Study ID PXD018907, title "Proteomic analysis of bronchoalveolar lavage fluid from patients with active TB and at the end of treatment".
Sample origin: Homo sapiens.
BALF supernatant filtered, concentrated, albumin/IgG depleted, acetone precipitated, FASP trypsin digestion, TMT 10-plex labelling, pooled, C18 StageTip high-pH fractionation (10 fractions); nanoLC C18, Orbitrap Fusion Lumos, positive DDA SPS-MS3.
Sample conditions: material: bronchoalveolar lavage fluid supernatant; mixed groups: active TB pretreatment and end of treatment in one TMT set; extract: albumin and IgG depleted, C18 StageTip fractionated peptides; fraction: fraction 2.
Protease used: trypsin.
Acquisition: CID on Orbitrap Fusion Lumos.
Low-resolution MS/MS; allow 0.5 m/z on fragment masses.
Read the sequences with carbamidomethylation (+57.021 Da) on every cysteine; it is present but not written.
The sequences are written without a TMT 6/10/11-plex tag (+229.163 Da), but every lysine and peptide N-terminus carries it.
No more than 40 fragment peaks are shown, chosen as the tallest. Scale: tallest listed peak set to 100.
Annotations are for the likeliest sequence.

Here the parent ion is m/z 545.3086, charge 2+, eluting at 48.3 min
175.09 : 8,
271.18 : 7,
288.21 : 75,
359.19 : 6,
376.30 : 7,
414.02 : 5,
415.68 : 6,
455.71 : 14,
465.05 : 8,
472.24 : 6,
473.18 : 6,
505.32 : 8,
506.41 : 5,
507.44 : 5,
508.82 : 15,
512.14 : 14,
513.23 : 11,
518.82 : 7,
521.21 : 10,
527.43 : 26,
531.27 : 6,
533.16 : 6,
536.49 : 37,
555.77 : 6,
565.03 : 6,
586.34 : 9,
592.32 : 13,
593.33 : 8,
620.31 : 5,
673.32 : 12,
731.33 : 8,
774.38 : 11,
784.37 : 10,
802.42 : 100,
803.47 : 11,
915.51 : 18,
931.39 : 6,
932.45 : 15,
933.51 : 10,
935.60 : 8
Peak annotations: 175.09 y1, 271.18 y2-17, 288.21 y2, 359.19 b1, 473.18 b2, 536.49 prec-18^2+, 586.34 b3, 673.32 b4, 731.33 y6, 774.38 a5, 784.37 b5-18, 802.42 b5, 803.47 b5 iso1, 915.51 b6
First choice: ENLSELR [0.95]
Intensity explained: 57%
Cleavages seen: 6 of 6
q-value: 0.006
Source protein: Transmembrane channel-like protein 5 (TMC5, Q6UXY8)
Protein positions: 595-601
Measured neutral mass: 1088.603 Da
Residues the ladder does not order: none